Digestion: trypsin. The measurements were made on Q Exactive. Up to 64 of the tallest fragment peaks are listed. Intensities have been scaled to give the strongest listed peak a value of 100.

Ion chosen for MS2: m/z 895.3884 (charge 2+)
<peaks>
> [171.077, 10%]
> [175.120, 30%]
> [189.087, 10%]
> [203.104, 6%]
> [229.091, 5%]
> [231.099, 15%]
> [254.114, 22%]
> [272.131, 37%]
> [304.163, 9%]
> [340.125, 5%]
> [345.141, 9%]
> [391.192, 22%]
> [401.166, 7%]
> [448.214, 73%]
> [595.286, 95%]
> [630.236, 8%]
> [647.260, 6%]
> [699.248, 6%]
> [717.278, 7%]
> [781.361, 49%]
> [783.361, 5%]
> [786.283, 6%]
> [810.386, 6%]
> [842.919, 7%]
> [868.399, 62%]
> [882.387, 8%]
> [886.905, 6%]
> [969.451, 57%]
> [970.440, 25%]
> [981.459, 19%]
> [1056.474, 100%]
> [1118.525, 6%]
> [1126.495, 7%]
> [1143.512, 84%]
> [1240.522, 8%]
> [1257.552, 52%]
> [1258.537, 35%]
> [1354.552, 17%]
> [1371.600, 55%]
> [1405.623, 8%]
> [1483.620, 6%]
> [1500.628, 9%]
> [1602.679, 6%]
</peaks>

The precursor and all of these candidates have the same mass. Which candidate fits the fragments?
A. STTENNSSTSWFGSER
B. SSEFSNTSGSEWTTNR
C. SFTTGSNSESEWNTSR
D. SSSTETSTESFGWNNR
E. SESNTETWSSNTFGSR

Option: A; peptide: STTENNSSTSWFGSER. Matches (b and y ions) = 15 for A, 1 for B, 1 for C, 1 for D and 1 for E.

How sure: 99%
Annotated peaks: 171.077 b2-H2O; 175.120 y1; 189.087 b2; 203.104 int(TT); 231.099 int(TE); 304.163 y2; 345.141 int(TEN); 391.192 y3; 401.166 b4-H2O; 448.214 y4; 595.286 y5; 630.236 b6-NH3; 647.260 b6; 717.278 b7-NH3; 781.361 y6; 868.399 y7; 969.451 y8; 1056.474 y9; 1126.495 y10-NH3; 1143.512 y10; 1240.522 y11-NH3; 1257.552 y11; 1354.552 y12-NH3; 1371.600 y12; 1483.620 y13-NH3; 1500.628 y13